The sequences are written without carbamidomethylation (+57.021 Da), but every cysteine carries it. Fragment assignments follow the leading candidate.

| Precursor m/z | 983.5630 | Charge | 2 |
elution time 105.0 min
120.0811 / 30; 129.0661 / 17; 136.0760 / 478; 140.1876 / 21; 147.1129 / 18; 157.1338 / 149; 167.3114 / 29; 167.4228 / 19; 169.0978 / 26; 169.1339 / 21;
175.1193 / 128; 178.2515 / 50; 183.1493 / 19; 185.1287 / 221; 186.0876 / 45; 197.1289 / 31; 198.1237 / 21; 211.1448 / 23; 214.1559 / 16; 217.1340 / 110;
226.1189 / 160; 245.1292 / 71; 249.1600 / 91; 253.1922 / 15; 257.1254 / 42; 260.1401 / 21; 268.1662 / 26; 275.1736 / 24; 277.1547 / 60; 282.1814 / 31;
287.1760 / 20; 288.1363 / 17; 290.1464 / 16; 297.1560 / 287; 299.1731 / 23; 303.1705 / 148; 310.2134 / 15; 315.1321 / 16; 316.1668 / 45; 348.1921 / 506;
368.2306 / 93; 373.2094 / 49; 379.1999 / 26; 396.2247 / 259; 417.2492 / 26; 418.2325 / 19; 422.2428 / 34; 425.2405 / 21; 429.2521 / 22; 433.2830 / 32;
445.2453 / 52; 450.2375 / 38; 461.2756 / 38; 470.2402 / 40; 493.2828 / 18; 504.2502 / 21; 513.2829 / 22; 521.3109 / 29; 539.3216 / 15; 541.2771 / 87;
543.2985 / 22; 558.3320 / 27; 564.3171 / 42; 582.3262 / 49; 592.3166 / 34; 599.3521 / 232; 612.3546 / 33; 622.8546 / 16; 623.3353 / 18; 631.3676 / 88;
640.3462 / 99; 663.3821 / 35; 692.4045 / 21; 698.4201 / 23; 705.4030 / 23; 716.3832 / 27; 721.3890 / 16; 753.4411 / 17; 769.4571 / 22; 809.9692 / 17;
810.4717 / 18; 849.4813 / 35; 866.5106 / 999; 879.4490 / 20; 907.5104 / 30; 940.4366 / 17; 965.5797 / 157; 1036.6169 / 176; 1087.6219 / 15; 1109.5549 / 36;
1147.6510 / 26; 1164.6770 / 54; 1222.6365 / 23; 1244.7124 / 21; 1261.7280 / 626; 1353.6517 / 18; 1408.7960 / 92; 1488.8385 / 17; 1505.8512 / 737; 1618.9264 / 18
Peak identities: 866.51 y_8 | 1505.85 y_14 | 1261.73 y_12 | 348.19 b_3 | 136.08 Y immonium | 297.16 PQA internal | 396.22 PQAV internal | 599.35 y_5 | 185.13 b_2 | 1036.62 y_10 | 226.12 PQ internal | 965.58 y_9 | 157.13 a_2 | 175.12 y_1 | 217.13 PF-CO internal | 640.35 PFPQAV internal | 1408.80 y_13 | 249.16 IY-CO internal | 631.37 y_12++ | 541.28 PFPQA internal | 245.13 PF internal | 277.15 IY internal | 1164.68 y_11 | 582.33 y_5-NH3 | 564.32 PQAVPA internal | 470.24 PFPQ internal | 461.28 b_4 | 849.48 y_8-NH3 | 433.28 a_4 | 197.13 VP internal | 120.08 F immonium | 558.33 b_5 | 1147.65 y_11-NH3 | 169.10 PA internal | 268.17 AVP internal | 698.42 y_6 | 299.17 QAV internal | 211.14 LP internal | 705.40 b_6 | 769.46 y_7 | 198.12 PQ-CO internal | 169.13 VP-CO internal | 1244.71 y_12-NH3 | 425.24 PVID internal | 183.15 LP-CO internal | 810.47 y_15++ isotope | 1618.93 y_15 | 809.97 y_15++ | 290.15 y_2 | 622.85 y_12-NH3++ | 310.21 PVI internal
Interpretation: AIYLPFPQAVPAVPVIDR [near certain]
Chemical formula: C95H148N22O23 | Cleavages seen: 14 of 17 | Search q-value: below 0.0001 | Neutral mass: 1965.111 Da | Stretches of unproven order: A1-I2, P14-I16
Probable second peptide in the scan: GQAAGDLMITESAAEVFQK (2+, m/z 983.48): 147.11 y_1 | 186.09 b_2 | 257.13 b_3 | 275.17 y_2 | 422.24 y_3 | 521.31 y_4 | 721.39 y_6 | 1109.55 y_10 | 1222.64 y_11

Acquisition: Taxon: Moorella thermoacetica ATCC 39073. Proteins extracted with 1% SDS and 8 M urea, sonicated, trypsin digested, C18 spin column cleanup; EASY-nano-LC 1200 coupled to Orbitrap Fusion Lumos, DDA, label-free. Conditions of this sample: strain: ATCC 39073. Proteins were subjected to digestion with trypsin. Acquisition: HCD on Orbitrap Fusion Lumos.